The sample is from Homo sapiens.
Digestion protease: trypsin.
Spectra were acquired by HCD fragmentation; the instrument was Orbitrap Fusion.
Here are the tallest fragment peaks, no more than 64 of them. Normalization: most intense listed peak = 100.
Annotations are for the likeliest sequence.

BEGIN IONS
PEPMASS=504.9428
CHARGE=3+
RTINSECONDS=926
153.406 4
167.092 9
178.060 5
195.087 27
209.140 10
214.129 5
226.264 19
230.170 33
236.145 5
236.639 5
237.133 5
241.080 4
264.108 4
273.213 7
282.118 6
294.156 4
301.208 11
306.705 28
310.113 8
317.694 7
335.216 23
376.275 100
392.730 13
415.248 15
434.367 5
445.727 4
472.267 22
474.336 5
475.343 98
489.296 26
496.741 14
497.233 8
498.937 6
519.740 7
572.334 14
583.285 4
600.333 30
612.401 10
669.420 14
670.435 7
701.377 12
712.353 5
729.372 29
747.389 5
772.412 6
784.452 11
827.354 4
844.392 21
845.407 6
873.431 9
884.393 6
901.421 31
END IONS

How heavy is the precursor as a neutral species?
Taking the proton mass 1.00728 off the m/z and then multiplying by 3 gives 1511.807 Da.

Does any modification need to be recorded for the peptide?
Affirmative: a TMT 6/10/11-plex tag on the N-terminus, deamidation on N6 and a TMT 6/10/11-plex tag on K10.

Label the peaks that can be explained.
internal GH-CO at 167.092 | internal GH at 195.087 | internal HV-CO at 209.140 | cleaved tag at 230.170 | internal HV at 237.133 | a1 at 273.213 | internal GHV at 294.156 | b1 at 301.208 | y3²⁺ at 306.705 | internal N[+0.9840]GH at 310.113 | y4²⁺ at 335.216 | y1 at 376.275 | y5²⁺ at 392.730 | b2 at 415.248 | b3 at 472.267 | y2 at 475.343 | precursor-H2O³⁺ at 498.937 | b8²⁺ at 519.740 | a4 at 572.334 | b4 at 600.333 | y3 at 612.401 | y4 at 669.420 | a5 at 701.377 | b5-NH3 at 712.353 | b5 at 729.372 | y5 at 784.452 | b6 at 844.392 | b7-NH3 at 884.393 | b7 at 901.421

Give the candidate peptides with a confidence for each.
[+229.1629]-ANGQEN[+0.9840]GHVK[+229.1629]
Reliability: 0.99

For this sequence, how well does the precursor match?
The calculated value is m/z 504.9439, and the resulting error is -2.1 ppm.

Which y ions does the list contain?
y1, y2, y3, y4 and y5.

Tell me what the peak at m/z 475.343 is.
The signal at m/z 475.343 corresponds to y2, namely the last 2 residues (VK), charge 1+.

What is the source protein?
Myristoylated alanine-rich C-kinase substrate (MARCKS, P29966), residues 31 to 40; it is shared, with other genes numbering 1.